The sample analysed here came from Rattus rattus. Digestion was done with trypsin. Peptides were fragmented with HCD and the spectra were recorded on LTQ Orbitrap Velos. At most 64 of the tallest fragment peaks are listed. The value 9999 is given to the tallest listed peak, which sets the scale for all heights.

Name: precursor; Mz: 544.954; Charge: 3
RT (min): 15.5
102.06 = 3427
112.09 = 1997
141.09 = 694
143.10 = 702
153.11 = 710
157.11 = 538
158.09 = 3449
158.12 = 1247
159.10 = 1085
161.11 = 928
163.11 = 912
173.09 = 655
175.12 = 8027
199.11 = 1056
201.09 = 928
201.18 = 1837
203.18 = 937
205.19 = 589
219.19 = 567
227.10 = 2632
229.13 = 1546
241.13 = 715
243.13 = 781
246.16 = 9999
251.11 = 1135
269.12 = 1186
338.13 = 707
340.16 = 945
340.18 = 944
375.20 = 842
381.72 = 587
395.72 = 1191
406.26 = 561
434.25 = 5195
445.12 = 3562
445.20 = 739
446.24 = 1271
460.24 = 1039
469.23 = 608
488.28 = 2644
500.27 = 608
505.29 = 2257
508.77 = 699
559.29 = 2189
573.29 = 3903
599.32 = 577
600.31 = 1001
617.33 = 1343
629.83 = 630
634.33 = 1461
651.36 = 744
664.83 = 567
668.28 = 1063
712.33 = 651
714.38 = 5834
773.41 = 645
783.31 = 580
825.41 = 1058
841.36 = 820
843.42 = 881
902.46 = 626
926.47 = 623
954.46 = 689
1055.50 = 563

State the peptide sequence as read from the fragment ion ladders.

From precursor m/z 544.954 and charge 3+, the neutral mass comes to 1631.840 Da.

With water plus a proton (19.018) as the starting point, the y ladder from the C-terminus reads:
y1 175.12: +156.10 = R
y2 246.16: +71.04 = A
y3 375.20: +129.04 = E
y4 488.28: +113.08 = L/I
y5 617.33: +129.05 = E
y6 714.38: +97.05 = P
y7 843.42: +129.04 = E
End of the y ladder to MH+: 789.43 = a stretch that the mass alone does not identify

From the N-terminus, the b series, with one proton (1.007) as its origin:
b1 434.25: +433.24 = E with the terminal +304.21
b2 505.29: +71.04 = A
b3 634.33: +129.04 = E

Given the precursor mass, the b ion at 634.33 and the y ion at 843.42 break bonds that are 156.10 apart: R

The matched peptide reads [iTRAQ8plex]-EAEREPELEAR and has a calculated mass of 1631.842 Da. The ladders do not distinguish L from I.

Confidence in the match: high, 99%
Fragment ions:
E immonium: 102.06
R-NH3 immonium: 112.09
y1-H2O: 157.11
y1-NH3: 158.09
AE-CO internal: 173.09
y1: 175.12
EP-CO internal: 199.11
AE internal: 201.09
EP internal: 227.10
y2-NH3: 229.13
EL internal: 243.13
y2: 246.16
PEL internal: 340.18
y3: 375.20
b4++: 395.72
a1: 406.26
b1: 434.25
b5++: 460.24
EPEL internal: 469.23
y4: 488.28
y8++: 500.27
b2: 505.29
b6++: 508.77
b7++: 573.29
y5-H2O: 599.32
y10++: 600.31
y5: 617.33
b8++: 629.83
b3: 634.33
y6: 714.38
b4-NH3: 773.41
y7-H2O: 825.41
y7: 843.42
b5-NH3: 902.46